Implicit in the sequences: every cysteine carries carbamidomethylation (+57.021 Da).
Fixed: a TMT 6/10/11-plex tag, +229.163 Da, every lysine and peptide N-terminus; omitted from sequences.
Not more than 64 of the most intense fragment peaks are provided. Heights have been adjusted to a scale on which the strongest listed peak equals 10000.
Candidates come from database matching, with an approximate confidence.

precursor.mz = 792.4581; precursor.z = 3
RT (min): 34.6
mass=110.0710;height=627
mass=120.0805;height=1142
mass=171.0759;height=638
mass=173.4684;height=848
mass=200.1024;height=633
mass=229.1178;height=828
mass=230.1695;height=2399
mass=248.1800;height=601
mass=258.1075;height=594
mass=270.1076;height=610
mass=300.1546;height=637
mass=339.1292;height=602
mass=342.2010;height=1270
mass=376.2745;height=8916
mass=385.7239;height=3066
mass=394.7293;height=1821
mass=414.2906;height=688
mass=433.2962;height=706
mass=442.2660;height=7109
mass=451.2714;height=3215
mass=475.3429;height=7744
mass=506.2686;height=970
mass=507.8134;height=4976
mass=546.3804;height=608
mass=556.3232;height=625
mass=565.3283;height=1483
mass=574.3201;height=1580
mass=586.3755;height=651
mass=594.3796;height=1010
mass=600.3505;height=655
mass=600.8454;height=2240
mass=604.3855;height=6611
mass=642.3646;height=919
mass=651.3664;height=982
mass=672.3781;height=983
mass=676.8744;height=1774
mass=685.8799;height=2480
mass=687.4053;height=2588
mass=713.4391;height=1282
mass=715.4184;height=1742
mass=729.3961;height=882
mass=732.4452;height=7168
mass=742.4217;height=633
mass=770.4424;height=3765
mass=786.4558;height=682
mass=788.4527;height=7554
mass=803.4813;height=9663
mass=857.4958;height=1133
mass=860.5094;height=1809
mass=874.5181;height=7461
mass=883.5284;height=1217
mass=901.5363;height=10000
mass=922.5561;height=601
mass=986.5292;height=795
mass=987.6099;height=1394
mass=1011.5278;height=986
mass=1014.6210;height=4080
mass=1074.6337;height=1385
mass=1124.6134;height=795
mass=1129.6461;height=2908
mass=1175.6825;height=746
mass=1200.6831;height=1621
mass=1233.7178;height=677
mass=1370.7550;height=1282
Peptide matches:
* LACLTLIDATSLAAQEVK: 99%
Monoisotopic mass: 2374.3547 Da | Precursor error: -0.9 ppm | Intensity explained: 67% | Bonds covered: 16 of 17 | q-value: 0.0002 | Protein: Trafficking protein particle complex subunit 12 (CTHT_0035990, G0S734) | Residues: 122-139 | Taxon: Chaetomium thermophilum
What each peak is: y1+ (376.27), y2+ (475.34), y3+ (604.39), y4+ (732.45), y5+ (803.48), y6+ (874.52), y7+ (987.61), y8+ (1074.63), y9+ (1175.68), b2+ (414.29), b3+ (574.32), b4+ (687.41), b5+ (788.45), b6+ (901.54), b7+ (1014.62), b8+ (1129.65), b9+ (1200.68), y3-H2O+ (586.38), y4-NH3+ (715.42), y6-NH3+ (857.50), b5-H2O+ (770.44), b6-H2O+ (883.53), b11-H2O+ (1370.76), prec-H2O+++ (786.46), int. AQ (200.10), int. ID (229.12), int. QE (258.11), int. IDA (300.15), int. LID (342.20), tag ion (230.17)

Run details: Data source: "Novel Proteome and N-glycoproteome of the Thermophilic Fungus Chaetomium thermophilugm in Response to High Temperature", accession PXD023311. The material is from Thermochaetoides thermophila. Sample details: strain: CGMCC 3.17990; material: mycelium; medium: CCM medium; time: 3 days growth; temperature: 30, 50 and 55 °C mixed in one TMT set; fraction: 14. Digested with trypsin. Instrument used: Q Exactive Plus. Fragmentation used: HCD.